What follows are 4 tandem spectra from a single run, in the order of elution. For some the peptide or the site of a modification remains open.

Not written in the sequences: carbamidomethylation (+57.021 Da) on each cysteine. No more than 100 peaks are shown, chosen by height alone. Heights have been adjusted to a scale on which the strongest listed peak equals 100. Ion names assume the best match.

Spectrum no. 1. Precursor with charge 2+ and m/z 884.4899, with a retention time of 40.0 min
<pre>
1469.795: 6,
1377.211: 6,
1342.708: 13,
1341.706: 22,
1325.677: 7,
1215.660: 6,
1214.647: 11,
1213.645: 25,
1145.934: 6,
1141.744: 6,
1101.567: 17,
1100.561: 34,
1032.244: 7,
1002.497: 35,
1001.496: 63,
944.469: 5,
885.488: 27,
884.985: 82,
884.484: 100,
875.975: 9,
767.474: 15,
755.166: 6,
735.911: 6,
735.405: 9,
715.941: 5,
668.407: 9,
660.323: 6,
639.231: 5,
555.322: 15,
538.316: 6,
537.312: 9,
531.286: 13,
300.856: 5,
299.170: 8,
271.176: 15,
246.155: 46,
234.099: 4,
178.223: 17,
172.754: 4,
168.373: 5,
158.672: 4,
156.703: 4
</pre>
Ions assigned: 246.155 y2 +AR | 531.286 y5 +GID | 660.323 y6 +E | 944.469 y9 +GNL | 1001.496 y10 +G | 1100.561 y11 +V | 1213.645 y12 +L | 1341.706 y13 +Q | 1469.795 y14 +K | 735.405 y14^2 | 299.170 b4 | 555.322 b6 +KQ | 668.407 b7 +L | 767.474 b8 +V | 537.312 b6-H2O | 271.176 a4 | 875.975 p-NH3^2 | 884.484 p^2 | 538.316 b6-H2O isotope | 735.911 y14^2 isotope | 884.985 p^2 isotope | 885.488 p^2 2nd isotope | 1002.497 y10 isotope | 1101.567 y11 isotope | 1214.647 y12 isotope | 1215.660 y12 2nd isotope | 1342.708 y13 isotope
First choice: AGGLKQLVGGNLEGIDAR [99%]
Precursor error: +0.8 ppm | Cleavages seen: 9 of 17 | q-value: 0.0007 | Residues the ladder does not order: A1-L4, G10-L12, G14-D16, A17-R18

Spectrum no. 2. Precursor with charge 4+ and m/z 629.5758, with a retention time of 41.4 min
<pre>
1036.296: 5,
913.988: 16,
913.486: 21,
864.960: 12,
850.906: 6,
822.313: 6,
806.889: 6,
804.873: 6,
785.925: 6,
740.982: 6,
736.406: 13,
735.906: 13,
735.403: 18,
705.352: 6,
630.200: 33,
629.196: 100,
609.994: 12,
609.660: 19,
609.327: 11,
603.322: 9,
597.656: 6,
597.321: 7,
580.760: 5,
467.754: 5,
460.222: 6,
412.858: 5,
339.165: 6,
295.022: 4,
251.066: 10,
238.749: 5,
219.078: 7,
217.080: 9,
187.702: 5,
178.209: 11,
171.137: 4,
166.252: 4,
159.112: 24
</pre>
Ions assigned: 735.403 y12^2 | 785.925 y13^2 +T | 864.960 y15^2 +GT | 913.486 y16^2 +P | 609.327 y16^3 | 219.078 b2 +SM | 609.660 y16^3 isotope | 609.994 y16^3 2nd isotope | 735.906 y12^2 isotope | 736.406 y12^2 2nd isotope | 913.988 y16^2 isotope
First choice: SMSELAAPGTTPSLDEVRQKIER [60%]; else other [40%]

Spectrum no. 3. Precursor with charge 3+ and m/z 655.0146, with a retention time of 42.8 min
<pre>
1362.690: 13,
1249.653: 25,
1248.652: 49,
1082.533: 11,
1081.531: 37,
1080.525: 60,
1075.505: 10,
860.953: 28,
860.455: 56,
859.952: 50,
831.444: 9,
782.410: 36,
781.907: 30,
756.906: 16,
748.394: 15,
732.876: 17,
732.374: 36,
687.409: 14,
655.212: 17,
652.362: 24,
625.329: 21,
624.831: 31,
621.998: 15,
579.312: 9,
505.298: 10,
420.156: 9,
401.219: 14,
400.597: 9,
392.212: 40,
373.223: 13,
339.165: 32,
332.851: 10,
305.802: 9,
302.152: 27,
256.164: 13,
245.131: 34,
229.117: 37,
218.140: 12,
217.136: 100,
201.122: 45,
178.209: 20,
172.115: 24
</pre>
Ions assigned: 687.409 y6 | 1248.652 y11 | 624.831 y11^2 | 1362.690 y12 +N | 732.374 y13^2 +T | 781.907 y14^2 +V | 831.444 y15^2 +V | 859.952 y16^2 +G | 245.131 b2 +ML | 302.152 b3 +G | 401.219 b4 +V | 217.136 a2 | 373.223 a4 | 201.122 VT internal | 256.164 GVV internal | 218.140 a2 isotope | 625.329 y11^2 isotope | 732.876 y13^2 isotope | 782.410 y14^2 isotope | 860.455 y16^2 isotope | 860.953 y16^2 2nd isotope | 1249.653 y11 isotope
First choice: MLGVVTNPTFTDADRVVK [90%]
Precursor error: -1.3 ppm | Cleavages seen: 7 of 17 | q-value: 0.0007 | Residues the ladder does not order: M1-L2, P8-D12, A13-K18

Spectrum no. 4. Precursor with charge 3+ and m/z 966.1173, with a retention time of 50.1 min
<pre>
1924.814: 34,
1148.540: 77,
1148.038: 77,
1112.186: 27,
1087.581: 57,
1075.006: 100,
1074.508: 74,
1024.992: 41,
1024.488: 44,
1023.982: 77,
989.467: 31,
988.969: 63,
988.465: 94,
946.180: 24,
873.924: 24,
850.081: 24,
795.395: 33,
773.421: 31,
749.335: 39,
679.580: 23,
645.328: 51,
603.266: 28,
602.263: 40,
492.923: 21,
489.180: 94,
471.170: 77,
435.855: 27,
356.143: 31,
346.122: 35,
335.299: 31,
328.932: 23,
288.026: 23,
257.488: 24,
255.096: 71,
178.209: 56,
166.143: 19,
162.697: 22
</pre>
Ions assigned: 645.328 y6 | 773.421 y7 +K | 1087.581 y11 | 873.924 y18^2 | 988.465 y20^2 +DN | 1023.982 y21^2 +A | 1074.508 y22^2 +T | 1148.038 y23^2 +F | 489.180 b4 | 602.263 b5 +L | 749.335 b6 +F | 255.096 b2-H2O | 356.143 b3-H2O | 471.170 b4-H2O | 346.122 ETD internal | 603.266 b5 isotope | 988.969 y20^2 isotope | 989.467 y20^2 2nd isotope | 1024.488 y21^2 isotope | 1024.992 y21^2 2nd isotope | 1075.006 y22^2 isotope | 1148.540 y23^2 isotope
First choice: [Acetyl]-TETDLFTADNASDTGDLSGAVKSNTAPR [90%]
Precursor error: -2.4 ppm | Cleavages seen: 9 of 27 | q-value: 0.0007 | Residues the ladder does not order: T1-D4, D9-N10, A11-L17, S18-V21, S23-R28

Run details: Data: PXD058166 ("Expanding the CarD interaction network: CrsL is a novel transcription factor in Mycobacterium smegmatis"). The sample comes from Mycolicibacterium smegmatis. Sample details: material: cells; genotype: wild type (untagged); time: exponential phase (6 h); medium: Middlebrook 7H9 with 0.2% glycerol and 0.05% Tween 80; extract: anti-FLAG immunoprecipitation eluate. The sample was digested using trypsin. Note that the data were acquired on Orbitrap Fusion Lumos with HCD fragmentation.